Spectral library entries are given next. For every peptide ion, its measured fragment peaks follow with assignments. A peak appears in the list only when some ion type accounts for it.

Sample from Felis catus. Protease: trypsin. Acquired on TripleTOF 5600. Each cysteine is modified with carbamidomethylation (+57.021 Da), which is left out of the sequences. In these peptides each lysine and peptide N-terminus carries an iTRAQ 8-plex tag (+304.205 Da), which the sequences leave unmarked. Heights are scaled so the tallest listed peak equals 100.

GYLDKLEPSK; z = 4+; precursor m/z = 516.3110
1) <136.077, 100.0> immonium Y
2) <305.211, 36.7> tag ion
3) <362.234, 35.6> b1
4) <451.319, 42.3> y1
5) <525.305, 30.9> b2
6) <538.350, 26.5> y2
7) <635.405, 22.0> y3
8) <753.403, 22.5> b4
How sure: firm